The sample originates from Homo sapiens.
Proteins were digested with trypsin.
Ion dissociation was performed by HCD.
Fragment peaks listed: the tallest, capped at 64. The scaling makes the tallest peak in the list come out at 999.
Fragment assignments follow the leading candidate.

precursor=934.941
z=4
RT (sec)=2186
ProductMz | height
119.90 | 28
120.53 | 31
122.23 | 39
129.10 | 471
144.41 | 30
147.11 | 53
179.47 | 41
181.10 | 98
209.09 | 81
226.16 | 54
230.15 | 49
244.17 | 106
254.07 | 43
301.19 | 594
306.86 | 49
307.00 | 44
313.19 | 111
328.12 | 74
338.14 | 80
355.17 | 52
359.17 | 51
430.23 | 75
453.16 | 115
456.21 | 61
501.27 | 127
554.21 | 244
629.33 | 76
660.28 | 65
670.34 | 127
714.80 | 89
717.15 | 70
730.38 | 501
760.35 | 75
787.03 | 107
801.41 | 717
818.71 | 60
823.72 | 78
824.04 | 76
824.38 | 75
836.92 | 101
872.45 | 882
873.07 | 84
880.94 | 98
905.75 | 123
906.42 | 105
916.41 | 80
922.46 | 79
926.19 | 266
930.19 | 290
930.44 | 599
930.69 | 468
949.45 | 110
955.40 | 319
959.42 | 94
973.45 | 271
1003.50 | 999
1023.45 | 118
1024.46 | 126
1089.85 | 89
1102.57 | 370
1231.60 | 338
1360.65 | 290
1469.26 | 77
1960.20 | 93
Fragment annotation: 147.11 [y1 +K], 244.17 [y2 +P], 301.19 [y3 +G], 430.23 [y4 +E], 501.27 [y5 +A], 629.33 [y6 +Q], 730.38 [y7 +T], 801.41 [y8 +A], 872.45 [y9 +A], 1003.50 [y10 +M], 1102.57 [y11 +V], 1231.60 [y12 +E], 1360.65 [y13 +E], 836.92 [y16²⁺ +PSK], 129.10 [y1-H2O], 226.16 [y2-H2O], 209.09 [b2-H2O], 338.14 [b3-H2O], 453.16 [b4-H2O], 554.21 [b5-H2O], 955.40 [b9-H2O], 714.80 [b13-H2O²⁺], 1023.45 [b18-H2O²⁺], 930.19 [p-H2O⁴⁺], 930.44 [p-NH3⁴⁺], 313.19 [int. KPS], 359.17 [int. SDR], 670.34 [int. PSKEEV], 930.69 [p-NH3⁴⁺ iso1]
Peptide candidates:
1) EPEDTKSADSDRDVFNEKPSKEEVMAATQAEGPK isolated at M+1 (confidence 0.90)
Formula: C155H247N43O62S
Explained intensity: 74%
Bonds covered: 14 of 33
Taxon: Homo sapiens
Neutral mass: 3735.735 Da (M+1 peak)